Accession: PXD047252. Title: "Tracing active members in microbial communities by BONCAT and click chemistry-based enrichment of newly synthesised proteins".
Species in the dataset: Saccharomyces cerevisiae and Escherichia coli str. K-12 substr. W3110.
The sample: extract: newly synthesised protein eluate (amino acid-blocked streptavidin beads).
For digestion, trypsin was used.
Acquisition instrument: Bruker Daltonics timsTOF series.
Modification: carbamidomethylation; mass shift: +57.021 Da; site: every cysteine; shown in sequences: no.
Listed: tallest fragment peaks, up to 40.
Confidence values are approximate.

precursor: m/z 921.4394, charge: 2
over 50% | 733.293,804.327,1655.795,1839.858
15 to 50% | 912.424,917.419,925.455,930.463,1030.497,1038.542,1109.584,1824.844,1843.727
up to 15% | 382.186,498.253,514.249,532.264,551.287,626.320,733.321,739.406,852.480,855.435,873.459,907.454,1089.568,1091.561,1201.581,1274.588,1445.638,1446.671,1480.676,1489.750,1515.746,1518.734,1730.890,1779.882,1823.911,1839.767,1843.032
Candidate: DAPITADQLLAPCDGER, highly likely, 90%
Modifications: only the fixed ones
Elemental formula: C76H124N22O29S
Calculated mass: 1840.8625 Da
Precursor error: +0.9 ppm
Matched intensity: 58%
Cleavages seen: 6 of 16
Organism: Escherichia coli
Observed mass: 1840.864 Da
Order not fixed by the main ion series: D1-A2, P3-T5, A6-Q8, P12-R17
Assignments:
733.293 y6
804.327 y7 +A
917.419 y8 +L
1030.497 y9 +L
1655.795 y15
498.253 b5
925.455 b9
1038.542 b10 +L
1109.584 b11 +A
551.287 b6-18
907.454 b9-18
1091.561 b11-18
912.424 parent-18(2+)